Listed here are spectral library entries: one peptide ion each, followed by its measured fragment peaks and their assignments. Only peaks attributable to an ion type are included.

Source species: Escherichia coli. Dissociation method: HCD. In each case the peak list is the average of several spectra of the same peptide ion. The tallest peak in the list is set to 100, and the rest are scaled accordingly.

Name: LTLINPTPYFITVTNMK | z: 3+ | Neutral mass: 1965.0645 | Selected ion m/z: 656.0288
m/z 120.081 (99) "imm F",
m/z 129.102 (16) "y1-18",
m/z 136.076 (36) "imm Y",
m/z 147.113 (11) "y1",
m/z 187.144 (36) "a2",
m/z 197.129 (21) "b2-18",
m/z 199.181 (20) "LI-28 internal",
m/z 212.103 (18) "NP internal",
m/z 216.098 (13) "TN internal",
m/z 227.176 (15) "LI internal",
m/z 228.134 (11) "IN internal",
m/z 233.165 (13) "FI-28 internal",
m/z 261.124 (33) "y2-17",
m/z 261.160 (6) "FI internal",
m/z 278.153 (18) "y2",
m/z 295.140 (7) "NPT-18 internal",
m/z 310.212 (44) "b3-18",
m/z 313.151 (7) "NPT internal",
m/z 315.167 (5) "VTN internal",
m/z 328.223 (16) "b3",
m/z 341.219 (15) "LIN internal",
m/z 347.139 (5) "TNM internal",
m/z 362.208 (5) "FIT internal",
m/z 375.169 (9) "y3-17",
m/z 392.196 (21) "y3",
m/z 408.191 (24) "PYF internal",
m/z 413.312 (9) "a4",
m/z 416.213 (6) "TVTN internal",
m/z 426.234 (4) "INPT internal",
m/z 441.308 (9) "b4",
m/z 442.266 (9) "TLIN internal",
m/z 459.221 (5) "PTPY internal",
m/z 476.216 (9) "y4-17",
m/z 493.243 (55) "y4",
m/z 521.275 (7) "PYFI internal",
m/z 537.339 (7) "b5-18",
m/z 538.324 (5) "b5-17",
m/z 555.349 (21) "b5",
m/z 592.312 (38) "y5",
m/z 607.317 (8) "y10^2+",
m/z 675.350 (5) "y6-18",
m/z 693.359 (100) "y6",
m/z 735.439 (10) "b7-18",
m/z 736.433 (6) "b7-18 iso1",
m/z 753.451 (10) "b7",
m/z 806.443 (45) "y7",
m/z 953.512 (39) "y8",
m/z 995.549 (4) "b9-18",
m/z 1013.565 (11) "b9",
m/z 1116.575 (13) "y9",
m/z 1213.628 (43) "y10"
Chance of being right: 0.99

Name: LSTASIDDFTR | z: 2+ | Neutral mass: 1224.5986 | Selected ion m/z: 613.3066
m/z 120.081 (22) "imm F",
m/z 145.097 (27) "TA-28 internal",
m/z 155.082 (11) "TA-18 internal",
m/z 158.092 (9) "y1-17",
m/z 159.077 (5) "AS internal",
m/z 173.092 (19) "TA internal",
m/z 173.129 (44) "a2",
m/z 175.119 (37) "y1",
m/z 183.114 (20) "b2-18",
m/z 201.124 (27) "b2",
m/z 276.167 (8) "y2",
m/z 284.162 (46) "b3-18",
m/z 423.236 (52) "y3",
m/z 504.243 (11) "y9-18^2+",
m/z 538.262 (52) "y4",
m/z 653.290 (71) "y5",
m/z 766.372 (42) "y6",
m/z 835.392 (7) "y7-18",
m/z 853.407 (100) "y7",
m/z 924.444 (50) "y8",
m/z 1112.520 (32) "y10"
Chance of being right: 0.99

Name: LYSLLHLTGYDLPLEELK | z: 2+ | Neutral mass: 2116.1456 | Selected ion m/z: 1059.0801
m/z 110.072 (27) "imm H",
m/z 129.102 (28) "y1-18",
m/z 130.086 (14) "y1-17",
m/z 136.076 (17) "imm Y",
m/z 147.113 (18) "y1",
m/z 173.128 (5) "SL-28 internal",
m/z 201.123 (7) "SL internal",
m/z 215.139 (4) "LT internal",
m/z 227.176 (3) "LL internal",
m/z 241.080 (3) "EE-18 internal",
m/z 242.186 (4) "y2-18",
m/z 249.161 (6) "a2",
m/z 251.100 (3) "YS internal",
m/z 259.094 (7) "EE internal",
m/z 260.197 (32) "y2",
m/z 277.154 (18) "b2",
m/z 314.206 (12) "SLL internal",
m/z 340.188 (23) "PLE internal",
m/z 346.176 (30) "b3-18",
m/z 364.186 (34) "b3",
m/z 371.229 (13) "y3-18",
m/z 389.239 (15) "y3",
m/z 449.273 (5) "a4",
m/z 459.258 (22) "b4-18",
m/z 469.230 (33) "PLEE internal",
m/z 477.270 (13) "b4",
m/z 518.282 (15) "y4",
m/z 562.357 (6) "a5",
m/z 590.352 (5) "b5",
m/z 631.368 (5) "y5",
m/z 639.335 (5) "y11^2+",
m/z 699.419 (17) "a6",
m/z 709.400 (5) "b6-18",
m/z 710.405 (5) "y6-18",
m/z 727.415 (43) "b6",
m/z 728.419 (100) "y6",
m/z 755.408 (5) "y13-18^2+",
m/z 764.406 (25) "y13^2+",
m/z 812.505 (12) "a7",
m/z 820.945 (4) "y14^2+",
m/z 821.440 (4) "y14^2+ iso1",
m/z 822.485 (5) "b7-18",
m/z 840.498 (33) "b7",
m/z 841.500 (66) "y7",
m/z 923.537 (4) "b8-18",
m/z 941.539 (15) "b8",
m/z 956.521 (7) "y8",
m/z 998.572 (5) "b9",
m/z 1050.063 (7) "parent-18^2+",
m/z 1050.570 (15) "parent-17^2+",
m/z 1161.637 (6) "b10",
m/z 1176.615 (34) "y10",
m/z 1276.653 (30) "b11",
m/z 1277.662 (86) "y11",
m/z 1372.745 (5) "y12-18",
m/z 1389.736 (39) "b12",
m/z 1390.747 (59) "y12",
m/z 1527.807 (35) "y13"
Chance of being right: 0.99